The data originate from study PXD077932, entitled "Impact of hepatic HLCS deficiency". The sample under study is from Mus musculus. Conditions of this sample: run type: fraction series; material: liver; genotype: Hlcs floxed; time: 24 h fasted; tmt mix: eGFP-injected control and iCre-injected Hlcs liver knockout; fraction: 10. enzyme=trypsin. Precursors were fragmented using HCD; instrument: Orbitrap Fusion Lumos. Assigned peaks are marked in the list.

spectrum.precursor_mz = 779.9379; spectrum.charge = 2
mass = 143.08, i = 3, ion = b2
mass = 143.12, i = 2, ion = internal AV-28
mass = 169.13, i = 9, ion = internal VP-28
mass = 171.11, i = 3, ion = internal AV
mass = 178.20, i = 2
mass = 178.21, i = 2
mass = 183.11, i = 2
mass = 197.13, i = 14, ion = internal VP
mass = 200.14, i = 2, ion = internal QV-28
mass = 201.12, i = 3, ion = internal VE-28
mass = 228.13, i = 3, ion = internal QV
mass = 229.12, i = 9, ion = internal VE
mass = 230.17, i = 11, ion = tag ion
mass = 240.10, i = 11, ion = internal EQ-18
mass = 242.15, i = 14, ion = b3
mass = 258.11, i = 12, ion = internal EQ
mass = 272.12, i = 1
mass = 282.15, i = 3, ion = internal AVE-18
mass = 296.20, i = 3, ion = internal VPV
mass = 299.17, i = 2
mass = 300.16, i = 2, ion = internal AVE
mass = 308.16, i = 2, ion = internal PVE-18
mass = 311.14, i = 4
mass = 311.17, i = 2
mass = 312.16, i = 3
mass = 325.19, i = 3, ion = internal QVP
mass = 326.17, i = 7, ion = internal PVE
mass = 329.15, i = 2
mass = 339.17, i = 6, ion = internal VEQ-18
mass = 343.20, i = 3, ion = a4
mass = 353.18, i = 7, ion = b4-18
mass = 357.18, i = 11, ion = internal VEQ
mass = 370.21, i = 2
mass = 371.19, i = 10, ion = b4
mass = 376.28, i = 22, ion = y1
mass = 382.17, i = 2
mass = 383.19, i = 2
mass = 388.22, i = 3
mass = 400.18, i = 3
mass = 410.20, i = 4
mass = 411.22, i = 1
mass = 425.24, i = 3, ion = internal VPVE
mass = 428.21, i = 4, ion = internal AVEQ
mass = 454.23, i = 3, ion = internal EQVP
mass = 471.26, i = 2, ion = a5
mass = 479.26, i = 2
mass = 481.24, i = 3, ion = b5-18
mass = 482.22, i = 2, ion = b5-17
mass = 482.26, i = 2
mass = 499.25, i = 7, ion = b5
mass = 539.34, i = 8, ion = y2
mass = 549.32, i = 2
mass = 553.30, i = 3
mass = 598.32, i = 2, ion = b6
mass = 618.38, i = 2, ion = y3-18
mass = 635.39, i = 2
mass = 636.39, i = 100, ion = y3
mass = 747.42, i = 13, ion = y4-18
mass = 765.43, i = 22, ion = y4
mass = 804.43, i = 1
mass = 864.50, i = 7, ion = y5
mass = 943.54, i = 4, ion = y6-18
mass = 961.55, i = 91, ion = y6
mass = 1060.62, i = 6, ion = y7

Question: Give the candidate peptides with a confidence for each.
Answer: AAVEQVPVEPYK(+229.16) [0.99]